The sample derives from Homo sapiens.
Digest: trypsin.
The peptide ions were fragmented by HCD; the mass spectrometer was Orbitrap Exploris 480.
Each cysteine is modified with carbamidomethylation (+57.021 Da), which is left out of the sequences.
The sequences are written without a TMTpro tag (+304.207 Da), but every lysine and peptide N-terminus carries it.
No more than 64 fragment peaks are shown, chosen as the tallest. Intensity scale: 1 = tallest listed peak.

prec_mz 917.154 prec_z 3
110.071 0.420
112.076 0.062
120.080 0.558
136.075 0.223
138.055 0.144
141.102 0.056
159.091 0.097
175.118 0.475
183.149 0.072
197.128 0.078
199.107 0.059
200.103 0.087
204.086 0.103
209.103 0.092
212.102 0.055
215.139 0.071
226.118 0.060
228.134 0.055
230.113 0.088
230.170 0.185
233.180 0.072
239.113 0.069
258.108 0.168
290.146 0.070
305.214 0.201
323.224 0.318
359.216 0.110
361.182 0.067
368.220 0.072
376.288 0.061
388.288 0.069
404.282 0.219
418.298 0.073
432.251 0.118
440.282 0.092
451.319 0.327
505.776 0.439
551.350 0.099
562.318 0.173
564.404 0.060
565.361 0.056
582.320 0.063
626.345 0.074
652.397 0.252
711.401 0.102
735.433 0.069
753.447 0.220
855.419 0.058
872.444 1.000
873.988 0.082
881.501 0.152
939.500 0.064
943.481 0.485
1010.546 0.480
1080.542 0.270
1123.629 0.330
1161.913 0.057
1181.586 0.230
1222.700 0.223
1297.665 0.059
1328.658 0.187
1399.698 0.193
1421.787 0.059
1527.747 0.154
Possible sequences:
#1 VFTTQELVQAFTHAPATLEADR, 99%
Elemental formula: C117[13C]7H194N30[15N]2O38
Explained intensity: 68%
Cleavages seen: 17 of 21
Protein match: Activator of 90 kDa heat shock protein ATPase homolog 1 (AHSA1, O95433)
Species: Homo sapiens
Neutral mass: 2748.440 Da
Order not fixed by the main ion series: P15-E19
Marked peaks: 175.12 y1 | 290.15 y2 | 361.18 y3 | 872.44 y8 | 943.48 y9 | 1080.54 y10 | 1181.59 y11 | 1328.66 y12 | 1399.70 y13 | 1527.75 y14 | 404.28 b1 | 551.35 b2 | 652.40 b3 | 753.45 b4 | 881.50 b5 | 1010.55 b6 | 1123.63 b7 | 1222.70 b8 | 1421.79 b10 | 939.50 b14^2+ | 855.42 y8-17 | 735.43 b4-18 | 376.29 a1 | 197.13 int. TL-18 | 200.10 int. QA | 209.10 int. HA | 212.10 int. TQ-18 | 215.14 int. TL | 228.13 int. VQ | 230.11 int. TQ | 239.11 int. TH | 258.11 int. QE | 110.07 imm. H | 120.08 imm. F | 305.21 intact tag